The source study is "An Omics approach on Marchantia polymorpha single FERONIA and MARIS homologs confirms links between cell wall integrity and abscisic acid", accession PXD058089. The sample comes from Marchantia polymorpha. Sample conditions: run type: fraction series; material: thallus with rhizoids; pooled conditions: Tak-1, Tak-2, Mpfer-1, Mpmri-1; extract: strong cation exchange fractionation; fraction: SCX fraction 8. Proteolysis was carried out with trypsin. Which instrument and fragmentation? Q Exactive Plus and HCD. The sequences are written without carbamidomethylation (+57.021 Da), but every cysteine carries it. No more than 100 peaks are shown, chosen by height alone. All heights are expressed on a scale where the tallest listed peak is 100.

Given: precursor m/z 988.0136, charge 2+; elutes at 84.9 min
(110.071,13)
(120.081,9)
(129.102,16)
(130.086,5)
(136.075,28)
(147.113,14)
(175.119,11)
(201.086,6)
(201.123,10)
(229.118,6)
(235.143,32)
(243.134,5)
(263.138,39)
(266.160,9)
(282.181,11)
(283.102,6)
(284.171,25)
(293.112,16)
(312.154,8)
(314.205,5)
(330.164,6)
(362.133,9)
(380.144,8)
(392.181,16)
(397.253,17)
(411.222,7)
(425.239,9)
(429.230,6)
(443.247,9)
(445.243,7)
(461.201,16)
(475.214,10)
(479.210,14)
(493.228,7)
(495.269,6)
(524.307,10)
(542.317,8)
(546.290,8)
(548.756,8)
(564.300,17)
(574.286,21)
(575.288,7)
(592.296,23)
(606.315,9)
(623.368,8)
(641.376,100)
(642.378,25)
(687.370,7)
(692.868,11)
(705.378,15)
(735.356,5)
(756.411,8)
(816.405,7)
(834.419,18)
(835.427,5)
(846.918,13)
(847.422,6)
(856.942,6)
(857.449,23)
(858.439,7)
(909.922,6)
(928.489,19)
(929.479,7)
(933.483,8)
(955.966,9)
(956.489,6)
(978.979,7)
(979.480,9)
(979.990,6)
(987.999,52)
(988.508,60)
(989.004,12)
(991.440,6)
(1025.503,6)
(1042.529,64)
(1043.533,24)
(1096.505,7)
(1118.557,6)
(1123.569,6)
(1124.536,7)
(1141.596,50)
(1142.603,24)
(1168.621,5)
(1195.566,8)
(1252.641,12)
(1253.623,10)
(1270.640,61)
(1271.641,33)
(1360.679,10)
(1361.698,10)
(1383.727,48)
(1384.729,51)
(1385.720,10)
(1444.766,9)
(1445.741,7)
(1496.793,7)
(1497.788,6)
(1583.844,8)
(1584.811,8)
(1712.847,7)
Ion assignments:
147.11 → y1
284.17 → y2
397.25 → y3
641.38 → y5
756.41 → y6
857.45 → y7
928.49 → y8
1042.53 → y9
1141.60 → y10
1270.64 → y11
1383.73 → y12
1496.79 → y13
1583.84 → y14
856.94 → y15²⁺
263.14 → b2
392.18 → b3
479.21 → b4
592.30 → b5
705.38 → b6
834.42 → b7
933.48 → b8
1118.56 → b10
129.10 → y1-H2O
130.09 → y1-NH3
266.16 → y2-H2O
1025.50 → y9-NH3
1252.64 → y11-H2O
1253.62 → y11-NH3
929.48 → y16-H2O²⁺
461.20 → b4-H2O
574.29 → b5-H2O
687.37 → b6-H2O
816.41 → b7-H2O
235.14 → a2
564.30 → a5
201.12 → SL internal
229.12 → EV internal
243.13 → LE internal
293.11 → YE internal
312.15 → ESL-H2O internal
314.21 → SLL internal
330.16 → ESL internal
362.13 → YES-H2O internal
380.14 → YES internal
443.25 → ESLL internal
493.23 → YESL internal
495.27 → PFLH internal
110.07 → H immonium
120.08 → F immonium
136.08 → Y immonium
575.29 → b5-H2O M+1
642.38 → y5 M+1
835.43 → b7 M+1
1043.53 → y9 M+1
1142.60 → y10 M+1
1271.64 → y11 M+1
1384.73 → y12 M+1
1497.79 → y13 M+1
Candidate peptides: {"VYESLLEVNATDPFLHK": "99%"}
Modifications: none
Monoisotopic mass: 1974.0098 Da
Mass error: +1.4 ppm
Explained intensity: 71%
Cleavages seen: 14 of 16
Residues whose order the peaks leave open: V1-Y2, P13-F14